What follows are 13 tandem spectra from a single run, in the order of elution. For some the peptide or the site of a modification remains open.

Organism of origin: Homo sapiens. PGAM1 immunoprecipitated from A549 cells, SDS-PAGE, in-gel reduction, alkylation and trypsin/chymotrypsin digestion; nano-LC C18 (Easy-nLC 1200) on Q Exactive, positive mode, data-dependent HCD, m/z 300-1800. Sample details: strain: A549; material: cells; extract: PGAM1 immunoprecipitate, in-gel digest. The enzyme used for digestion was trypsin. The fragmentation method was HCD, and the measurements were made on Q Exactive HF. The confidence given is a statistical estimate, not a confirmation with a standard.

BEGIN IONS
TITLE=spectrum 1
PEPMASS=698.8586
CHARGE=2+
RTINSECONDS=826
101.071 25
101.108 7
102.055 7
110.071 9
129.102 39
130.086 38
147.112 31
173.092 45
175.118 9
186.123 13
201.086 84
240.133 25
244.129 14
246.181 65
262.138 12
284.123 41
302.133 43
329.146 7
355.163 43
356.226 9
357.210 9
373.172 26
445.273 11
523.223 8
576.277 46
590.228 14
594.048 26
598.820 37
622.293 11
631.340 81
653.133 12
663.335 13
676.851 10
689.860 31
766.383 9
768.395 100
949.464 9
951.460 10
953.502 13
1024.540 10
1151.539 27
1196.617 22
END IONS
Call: AETAAK(cam)HGEAQVK (confidence 75%)
Labelled peaks:
- 147.11: y1
- 246.18: y2
- 445.27: y4
- 631.34: y6
- 768.40: y7
- 953.50: y8
- 1024.54: y9
- 1196.62: y11
- 598.82: y11++
- 663.34: y12++
- 201.09: b2
- 302.13: b3
- 373.17: b4
- 766.38: b7
- 1151.54: b11
- 576.28: b11++
- 129.10: y1-H2O
- 130.09: y1-NH3
- 356.23: y3-H2O
- 357.21: y3-NH3
- 284.12: b3-H2O
- 355.16: b4-H2O
- 173.09: a2
- 689.86: prec-H2O++
- 244.13: int(TAA)
- 329.15: int(EAQ)
- 101.07: imm. Q
- 101.11: imm. K
- 102.06: imm. E
- 110.07: imm. H

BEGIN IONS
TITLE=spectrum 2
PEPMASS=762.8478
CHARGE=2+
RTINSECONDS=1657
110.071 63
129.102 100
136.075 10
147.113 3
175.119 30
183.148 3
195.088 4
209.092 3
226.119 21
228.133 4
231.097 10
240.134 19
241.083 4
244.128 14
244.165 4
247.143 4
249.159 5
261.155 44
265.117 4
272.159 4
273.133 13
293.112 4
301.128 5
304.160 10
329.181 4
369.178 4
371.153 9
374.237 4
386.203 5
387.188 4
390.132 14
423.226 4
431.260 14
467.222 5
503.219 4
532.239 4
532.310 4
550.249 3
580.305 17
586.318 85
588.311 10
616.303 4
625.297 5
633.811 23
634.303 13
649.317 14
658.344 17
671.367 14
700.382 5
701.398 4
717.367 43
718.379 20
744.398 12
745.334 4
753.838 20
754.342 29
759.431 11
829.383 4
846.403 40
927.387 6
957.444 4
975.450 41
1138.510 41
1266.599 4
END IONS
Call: EEKYEEHLYER (confidence 99%)
PTMs: none | Chemical formula: C67H97N17O24 | Calculated monoisotopic mass: 1523.6892 Da | Precursor error: -5.4 ppm | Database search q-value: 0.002
Labelled peaks:
- 175.12: y1
- 304.16: y2
- 467.22: y3
- 580.31: y4
- 717.37: y5
- 846.40: y6
- 975.45: y7
- 1138.51: y8
- 1266.60: y9
- 633.81: y9++
- 387.19: b3
- 550.25: b4
- 829.38: y6-NH3
- 957.44: y7-H2O
- 625.30: y9-NH3++
- 241.08: b2-H2O
- 369.18: b3-H2O
- 532.24: b4-H2O
- 927.39: b7-H2O
- 231.10: a2
- 753.84: prec-H2O++
- 754.34: prec-NH3++
- 265.12: int(YE-CO)
- 293.11: int(YE)
- 110.07: imm. H
- 136.08: imm. Y

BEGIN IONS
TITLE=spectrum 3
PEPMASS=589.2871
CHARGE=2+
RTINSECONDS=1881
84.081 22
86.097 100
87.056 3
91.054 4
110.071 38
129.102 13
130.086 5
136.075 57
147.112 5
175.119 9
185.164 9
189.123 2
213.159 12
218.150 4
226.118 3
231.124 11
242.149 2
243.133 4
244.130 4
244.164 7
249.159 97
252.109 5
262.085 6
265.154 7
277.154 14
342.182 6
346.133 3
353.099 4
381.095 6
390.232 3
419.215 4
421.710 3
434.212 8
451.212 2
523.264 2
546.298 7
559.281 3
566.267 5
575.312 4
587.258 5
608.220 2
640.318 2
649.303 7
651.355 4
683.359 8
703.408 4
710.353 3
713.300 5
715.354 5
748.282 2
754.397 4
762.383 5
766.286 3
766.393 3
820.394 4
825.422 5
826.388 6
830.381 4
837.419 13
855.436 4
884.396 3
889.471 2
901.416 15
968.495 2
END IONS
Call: YIADKHNM(ox)LG (confidence 80%)
Labelled peaks:
- 189.12: y2
- 587.26: y5
- 715.35: y6
- 830.38: y7
- 901.42: y8
- 451.21: y8++
- 277.15: b2
- 421.71: b7++
- 523.26: y5-CH4SO
- 651.36: y6-CH4SO
- 837.42: y8-CH4SO
- 884.40: y8-NH3
- 419.22: y8-CH4SO++
- 710.35: b6-H2O
- 249.16: a2
- 244.13: int(DK)
- 252.11: int(HN)
- 262.09: int(NM(ox))
- 84.08: imm. K-NH3
- 86.10: imm. L/I
- 87.06: imm. N
- 110.07: imm. H
- 136.08: imm. Y

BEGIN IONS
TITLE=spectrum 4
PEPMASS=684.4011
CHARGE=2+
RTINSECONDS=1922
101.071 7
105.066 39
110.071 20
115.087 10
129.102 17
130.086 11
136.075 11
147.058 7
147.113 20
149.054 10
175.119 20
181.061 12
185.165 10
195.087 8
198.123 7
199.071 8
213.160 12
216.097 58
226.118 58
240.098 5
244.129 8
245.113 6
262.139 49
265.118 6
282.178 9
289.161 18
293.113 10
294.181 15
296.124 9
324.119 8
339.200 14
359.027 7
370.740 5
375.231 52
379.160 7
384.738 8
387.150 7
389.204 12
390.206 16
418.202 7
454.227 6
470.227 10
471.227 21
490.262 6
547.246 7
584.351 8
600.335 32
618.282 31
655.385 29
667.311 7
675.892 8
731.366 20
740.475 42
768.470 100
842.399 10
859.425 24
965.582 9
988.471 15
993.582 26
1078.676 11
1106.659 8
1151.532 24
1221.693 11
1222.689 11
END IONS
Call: K(cam)RIEAIPQIDK (confidence 45%) or KRIE(cam)AIPQIDK (confidence 30%)
The doubt is over which residue is modified.
Labelled peaks under the best match:
- 147.11: y1
- 262.14: y2
- 600.34: y5
- 584.35: b4
- 655.39: b5
- 768.47: b6
- 384.74: b6++
- 993.58: b8
- 1106.66: b9
- 1221.69: b10
- 129.10: y1-H2O
- 130.09: y1-NH3
- 244.13: y2-H2O
- 245.11: y2-NH3
- 740.48: a6
- 965.58: a8
- 1078.68: a9
- 675.89: prec-NH3++
- 339.20: int(IPQ)
- 454.23: int(PQID)
- 101.07: imm. Q
- 1222.69: b10 isotope

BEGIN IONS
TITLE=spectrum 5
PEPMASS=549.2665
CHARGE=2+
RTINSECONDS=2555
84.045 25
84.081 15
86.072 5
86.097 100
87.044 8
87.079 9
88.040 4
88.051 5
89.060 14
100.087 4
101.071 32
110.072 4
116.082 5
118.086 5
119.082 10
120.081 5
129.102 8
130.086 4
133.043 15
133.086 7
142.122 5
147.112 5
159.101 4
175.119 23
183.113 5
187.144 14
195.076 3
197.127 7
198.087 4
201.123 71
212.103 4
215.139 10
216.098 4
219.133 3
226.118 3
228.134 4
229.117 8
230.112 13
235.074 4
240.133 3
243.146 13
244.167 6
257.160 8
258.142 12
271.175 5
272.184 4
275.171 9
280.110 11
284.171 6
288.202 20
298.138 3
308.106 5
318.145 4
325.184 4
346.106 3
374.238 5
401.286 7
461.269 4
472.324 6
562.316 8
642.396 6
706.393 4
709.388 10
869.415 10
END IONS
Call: DIC(cam)FTSVQK (confidence 98%)
PTMs: carbamidomethylation on C3 | Chemical formula: C47H76N12O16S | Calculated monoisotopic mass: 1096.5223 Da | Precursor error: -3.5 ppm | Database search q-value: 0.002
Labelled peaks:
- 147.11: y1
- 275.17: y2
- 374.24: y3
- 461.27: y4
- 562.32: y5
- 709.39: y6
- 869.42: y7
- 229.12: b2
- 129.10: y1-H2O
- 130.09: y1-NH3
- 257.16: y2-H2O
- 258.14: y2-NH3
- 88.04: a1
- 201.12: a2
- 84.05: imm. Q-NH3
- 84.08: imm. K-NH3
- 86.10: imm. L/I
- 101.07: imm. Q
- 120.08: imm. F
- 133.04: imm. C(cam)

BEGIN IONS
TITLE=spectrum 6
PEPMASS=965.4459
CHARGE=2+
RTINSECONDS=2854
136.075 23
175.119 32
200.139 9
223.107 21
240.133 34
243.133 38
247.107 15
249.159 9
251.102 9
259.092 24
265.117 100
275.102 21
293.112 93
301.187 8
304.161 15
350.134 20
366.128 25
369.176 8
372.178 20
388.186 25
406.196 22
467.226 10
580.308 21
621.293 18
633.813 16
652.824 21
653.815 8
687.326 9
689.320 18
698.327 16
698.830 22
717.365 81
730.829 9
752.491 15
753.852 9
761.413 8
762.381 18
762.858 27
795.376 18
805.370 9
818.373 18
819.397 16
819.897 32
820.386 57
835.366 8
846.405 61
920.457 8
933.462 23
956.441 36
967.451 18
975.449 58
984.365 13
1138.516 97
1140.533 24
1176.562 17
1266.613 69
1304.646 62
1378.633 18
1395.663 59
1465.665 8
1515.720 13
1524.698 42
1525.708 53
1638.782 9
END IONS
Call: EYLEEKYEEHLYER (confidence 99%)
PTMs: none | Chemical formula: C87H124N20O30 | Calculated monoisotopic mass: 1928.8792 Da | Precursor error: -1.0 ppm | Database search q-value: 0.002
Labelled peaks:
- 175.12: y1
- 304.16: y2
- 467.23: y3
- 580.31: y4
- 717.37: y5
- 846.41: y6
- 975.45: y7
- 1138.52: y8
- 1266.61: y9
- 633.81: y9++
- 1395.66: y10
- 698.33: y10++
- 1524.70: y11
- 762.86: y11++
- 819.40: y12++
- 293.11: b2
- 406.20: b3
- 1378.63: y10-NH3
- 689.32: y10-H2O++
- 753.85: y11-H2O++
- 275.10: b2-H2O
- 388.19: b3-H2O
- 805.37: b12-NH3++
- 265.12: a2
- 956.44: prec-H2O++
- 243.13: int(LE)
- 259.09: int(EE)
- 372.18: int(LEE)
- 136.08: imm. Y
- 698.83: y10++ isotope
- 1525.71: y11 isotope

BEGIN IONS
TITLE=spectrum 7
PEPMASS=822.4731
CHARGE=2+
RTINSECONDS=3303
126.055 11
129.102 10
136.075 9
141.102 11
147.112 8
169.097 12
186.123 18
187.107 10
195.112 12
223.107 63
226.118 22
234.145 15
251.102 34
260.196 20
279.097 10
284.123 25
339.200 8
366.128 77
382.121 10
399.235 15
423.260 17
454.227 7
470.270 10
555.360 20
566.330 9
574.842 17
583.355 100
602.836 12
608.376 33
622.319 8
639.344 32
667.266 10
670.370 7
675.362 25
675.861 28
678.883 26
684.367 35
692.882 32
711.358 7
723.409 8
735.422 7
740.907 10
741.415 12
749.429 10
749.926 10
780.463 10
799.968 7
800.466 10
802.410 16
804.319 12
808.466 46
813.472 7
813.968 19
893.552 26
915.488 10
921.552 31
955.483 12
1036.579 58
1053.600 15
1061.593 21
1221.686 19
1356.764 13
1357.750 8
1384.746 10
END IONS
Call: RIEAIPQIDK(cam)YLK (confidence 90%)
PTMs: carbamidomethylation on K10 | Chemical formula: C75H126N20O21 | Calculated monoisotopic mass: 1642.9406 Da | Precursor error: -5.5 ppm | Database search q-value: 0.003
Labelled peaks:
- 147.11: y1
- 260.20: y2
- 423.26: y3
- 608.38: y4
- 723.41: y5
- 1061.59: y8
- 399.24: b3
- 470.27: b4
- 583.36: b5
- 808.47: b7
- 921.55: b8
- 1036.58: b9
- 1221.69: b10
- 1384.75: b11
- 692.88: b11++
- 749.43: b12++
- 129.10: y1-H2O
- 1356.76: y11-H2O
- 1357.75: y11-NH3
- 678.88: y11-H2O++
- 735.42: y12-H2O++
- 566.33: b5-NH3
- 602.84: b10-NH3++
- 684.37: b11-NH3++
- 740.91: b12-NH3++
- 555.36: a5
- 893.55: a8
- 813.47: prec-H2O++
- 813.97: prec-NH3++
- 226.12: int(PQ)
- 339.20: int(IPQ)
- 454.23: int(PQID)
- 639.34: int(PQIDK(cam))
- 802.41: int(PQIDK(cam)Y)
- 136.08: imm. Y
- 741.42: b12-NH3++ isotope
- 749.93: b12++ isotope

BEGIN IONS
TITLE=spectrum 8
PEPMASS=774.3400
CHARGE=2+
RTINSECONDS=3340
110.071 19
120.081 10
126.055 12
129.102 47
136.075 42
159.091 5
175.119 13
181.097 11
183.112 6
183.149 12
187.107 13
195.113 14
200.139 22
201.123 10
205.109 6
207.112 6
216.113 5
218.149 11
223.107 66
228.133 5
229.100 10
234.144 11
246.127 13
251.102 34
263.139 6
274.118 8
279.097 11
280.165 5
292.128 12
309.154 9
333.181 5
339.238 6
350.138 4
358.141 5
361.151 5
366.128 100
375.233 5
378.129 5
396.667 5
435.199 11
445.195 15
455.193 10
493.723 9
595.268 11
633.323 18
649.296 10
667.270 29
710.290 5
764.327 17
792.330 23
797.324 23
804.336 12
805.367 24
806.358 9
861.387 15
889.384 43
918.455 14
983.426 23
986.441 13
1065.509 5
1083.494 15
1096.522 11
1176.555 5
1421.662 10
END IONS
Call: GAYC(cam)LSVSDFDN(deam)AK (confidence 99%)
PTMs: carbamidomethylation on C4 and deamidation on N12 | Chemical formula: C66H98N16O25S | Calculated monoisotopic mass: 1546.6610 Da | Precursor error: +2.9 ppm | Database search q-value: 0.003
Labelled peaks:
- 218.15: y2
- 333.18: y3
- 595.27: y5
- 710.29: y6
- 797.32: y7
- 983.43: y9
- 1096.52: y10
- 292.13: b3
- 129.10: y1-H2O
- 200.14: y2-H2O
- 201.12: y2-NH3
- 274.12: b3-H2O
- 120.08: imm. F
- 136.08: imm. Y

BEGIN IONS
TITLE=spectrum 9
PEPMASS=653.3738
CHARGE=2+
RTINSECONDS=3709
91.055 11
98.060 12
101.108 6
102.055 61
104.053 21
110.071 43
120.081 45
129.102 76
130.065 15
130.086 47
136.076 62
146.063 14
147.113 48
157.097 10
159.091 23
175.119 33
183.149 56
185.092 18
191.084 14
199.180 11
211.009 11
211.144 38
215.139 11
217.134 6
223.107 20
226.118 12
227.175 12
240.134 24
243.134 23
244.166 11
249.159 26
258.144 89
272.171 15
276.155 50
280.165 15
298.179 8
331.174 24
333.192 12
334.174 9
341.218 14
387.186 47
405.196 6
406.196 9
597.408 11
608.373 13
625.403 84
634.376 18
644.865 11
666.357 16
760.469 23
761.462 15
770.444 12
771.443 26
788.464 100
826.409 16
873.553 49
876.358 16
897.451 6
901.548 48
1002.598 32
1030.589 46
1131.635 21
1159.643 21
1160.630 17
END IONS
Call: RLLLEYLEEK (confidence 99%)
PTMs: none | Chemical formula: C60H100N14O18 | Calculated monoisotopic mass: 1304.7340 Da | Precursor error: -0.7 ppm | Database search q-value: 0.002
Labelled peaks:
- 147.11: y1
- 276.16: y2
- 405.20: y3
- 625.40: b5
- 788.46: b6
- 901.55: b7
- 1030.59: b8
- 129.10: y1-H2O
- 130.09: y1-NH3
- 258.14: y2-H2O
- 387.19: y3-H2O
- 1131.64: y9-H2O
- 608.37: b5-NH3
- 771.44: b6-NH3
- 597.41: a5
- 760.47: a6
- 873.55: a7
- 1002.60: a8
- 644.87: prec-NH3++
- 199.18: int(LL-CO)
- 215.14: int(LE-CO)
- 227.18: int(LL)
- 243.13: int(LE)
- 406.20: int(LEY)
- 101.11: imm. K
- 102.06: imm. E
- 136.08: imm. Y

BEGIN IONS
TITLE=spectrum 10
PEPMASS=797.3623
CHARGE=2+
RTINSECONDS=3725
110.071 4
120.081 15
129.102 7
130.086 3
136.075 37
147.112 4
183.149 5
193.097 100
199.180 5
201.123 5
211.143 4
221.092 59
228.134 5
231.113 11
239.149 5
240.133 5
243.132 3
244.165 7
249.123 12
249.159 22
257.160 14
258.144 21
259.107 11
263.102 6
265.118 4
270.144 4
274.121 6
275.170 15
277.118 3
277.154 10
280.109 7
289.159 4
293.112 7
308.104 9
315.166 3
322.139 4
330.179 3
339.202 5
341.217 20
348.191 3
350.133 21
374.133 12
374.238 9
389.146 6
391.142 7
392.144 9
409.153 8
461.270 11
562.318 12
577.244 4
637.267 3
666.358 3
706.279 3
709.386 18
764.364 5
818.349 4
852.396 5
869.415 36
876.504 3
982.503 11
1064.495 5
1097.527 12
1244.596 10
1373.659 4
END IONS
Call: GYEFDIC(cam)FTSVQK (confidence 99%)
PTMs: carbamidomethylation on C7 | Chemical formula: C72H104N16O23S | Calculated monoisotopic mass: 1592.7181 Da | Precursor error: -5.0 ppm | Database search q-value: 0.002
Labelled peaks:
- 147.11: y1
- 275.17: y2
- 374.24: y3
- 461.27: y4
- 562.32: y5
- 709.39: y6
- 869.42: y7
- 982.50: y8
- 1097.53: y9
- 1244.60: y10
- 221.09: b2
- 350.13: b3
- 129.10: y1-H2O
- 130.09: y1-NH3
- 257.16: y2-H2O
- 258.14: y2-NH3
- 852.40: y7-NH3
- 193.10: a2
- 322.14: a3
- 228.13: int(VQ)
- 231.11: int(FT-H2O)
- 249.12: int(FT)
- 259.11: int(EF-H2O)
- 263.10: int(FD)
- 265.12: int(YE-CO)
- 274.12: int(IC(cam))
- 277.12: int(EF)
- 280.11: int(C(cam)F-CO)
- 293.11: int(YE)
- 308.10: int(C(cam)F)
- 315.17: int(SVQ)
- 374.13: int(EFD-H2O)
- 389.15: int(DIC(cam))
- 391.14: int(C(cam)FT-H2O)
- 392.14: int(EFD)
- 409.15: int(C(cam)FT)
- 120.08: imm. F
- 136.08: imm. Y

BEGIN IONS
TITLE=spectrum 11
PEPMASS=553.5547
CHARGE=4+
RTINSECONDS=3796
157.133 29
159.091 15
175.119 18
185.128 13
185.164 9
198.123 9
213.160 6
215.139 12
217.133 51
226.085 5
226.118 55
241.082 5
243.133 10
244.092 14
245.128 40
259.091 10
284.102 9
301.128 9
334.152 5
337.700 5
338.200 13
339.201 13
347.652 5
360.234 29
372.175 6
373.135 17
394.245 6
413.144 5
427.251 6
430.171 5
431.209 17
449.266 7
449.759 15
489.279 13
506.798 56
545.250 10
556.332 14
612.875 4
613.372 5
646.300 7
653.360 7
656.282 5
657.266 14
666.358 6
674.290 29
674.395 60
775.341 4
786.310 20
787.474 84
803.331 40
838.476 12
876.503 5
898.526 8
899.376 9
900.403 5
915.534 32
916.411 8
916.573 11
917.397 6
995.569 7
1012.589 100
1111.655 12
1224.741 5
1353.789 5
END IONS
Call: ALPFWNEEIVPQIK(cam)EGKR (confidence 90%)
PTMs: carbamidomethylation on K14 | Chemical formula: C102H159N27O28 | Calculated monoisotopic mass: 2210.1848 Da | Precursor error: +2.2 ppm | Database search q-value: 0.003
Labelled peaks:
- 175.12: y1
- 360.23: y3
- 489.28: y4
- 674.40: y5
- 337.70: y5++
- 787.47: y6
- 394.25: y6++
- 915.53: y7
- 1012.59: y8
- 506.80: y8++
- 338.20: y8+++
- 1111.66: y9
- 556.33: y9++
- 1224.74: y10
- 612.88: y10++
- 1353.79: y11
- 185.13: b2
- 449.27: y7-H2O++
- 449.76: y7-NH3++
- 995.57: y8-NH3
- 157.13: a2
- 185.16: int(IV-CO)
- 198.12: int(PQ-CO)
- 213.16: int(IV)
- 215.14: int(EI-CO)
- 217.13: int(PF-CO)
- 226.12: int(PQ)
- 241.08: int(EE-H2O)
- 243.13: int(EI)
- 244.09: int(NE)
- 245.13: int(PF)
- 259.09: int(EE)
- 301.13: int(WN)
- 334.15: int(FW)
- 339.20: int(PQI)
- 372.18: int(EEI)
- 373.14: int(NEE)
- 430.17: int(WNE)
- 431.21: int(PFW)
- 545.25: int(PFWN)
- 653.36: int(PQIK(cam)E)
- 674.29: int(PFWNE)
- 803.33: int(PFWNEE)
- 159.09: imm. W
- 613.37: y10++ isotope

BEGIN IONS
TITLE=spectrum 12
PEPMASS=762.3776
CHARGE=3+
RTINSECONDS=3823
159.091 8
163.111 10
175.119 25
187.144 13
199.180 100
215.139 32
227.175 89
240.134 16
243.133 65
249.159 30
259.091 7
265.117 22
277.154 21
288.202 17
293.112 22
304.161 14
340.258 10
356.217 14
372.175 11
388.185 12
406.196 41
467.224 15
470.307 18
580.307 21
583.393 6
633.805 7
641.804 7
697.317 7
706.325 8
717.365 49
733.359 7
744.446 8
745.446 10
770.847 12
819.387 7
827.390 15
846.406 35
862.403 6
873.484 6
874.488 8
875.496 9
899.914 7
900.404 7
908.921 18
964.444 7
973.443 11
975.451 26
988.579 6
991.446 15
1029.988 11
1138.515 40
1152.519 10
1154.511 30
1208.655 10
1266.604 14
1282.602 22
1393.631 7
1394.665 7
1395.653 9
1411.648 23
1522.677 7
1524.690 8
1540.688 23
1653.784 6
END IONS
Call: LLLEYLEEKYEEH(ox)LYER (confidence 50%)
Labelled peaks:
- 175.12: y1
- 304.16: y2
- 467.22: y3
- 580.31: y4
- 733.36: y5
- 862.40: y6
- 991.45: y7
- 1154.51: y8
- 1282.60: y9
- 641.80: y9++
- 1411.65: y10
- 706.33: y10++
- 1540.69: y11
- 770.85: y11++
- 1653.78: y12
- 827.39: y12++
- 908.92: y13++
- 973.44: y14++
- 1029.99: y15++
- 227.18: b2
- 340.26: b3
- 745.45: b6
- 874.49: b7
- 1393.63: y10-H2O
- 697.32: y10-H2O++
- 1522.68: y11-H2O
- 899.91: y13-H2O++
- 900.40: y13-NH3++
- 964.44: y14-H2O++
- 199.18: a2
- 215.14: int(LE-CO)
- 243.13: int(LE)
- 249.16: int(YL-CO)
- 259.09: int(EE)
- 265.12: int(EY-CO)
- 277.15: int(YL)
- 293.11: int(EY)
- 356.22: int(LLE)
- 372.18: int(LEE)
- 388.19: int(LEY-H2O)
- 406.20: int(LEY)

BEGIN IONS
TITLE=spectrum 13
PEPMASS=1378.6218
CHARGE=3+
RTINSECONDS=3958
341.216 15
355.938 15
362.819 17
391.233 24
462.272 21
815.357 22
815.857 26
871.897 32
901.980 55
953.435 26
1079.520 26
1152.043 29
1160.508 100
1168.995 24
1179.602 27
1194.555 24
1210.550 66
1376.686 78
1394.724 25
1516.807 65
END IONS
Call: TYLN(deam)GDHVTHPDFMLYDALDVVLYM(ox)DPMC(cam)LDAFPK (confidence 25%) or TYLN(deam)GDHVTHPDFMLYDALDVVLYMDPM(ox)C(cam)LDAFPK (confidence 25%)
The doubt is over which residue is modified.
Labelled peaks under the best match:
- 391.23: y3
- 462.27: y4
- 815.36: b14++
- 871.90: b15++
- 953.44: b16++
- 1160.51: b20++
- 815.86: b14++ isotope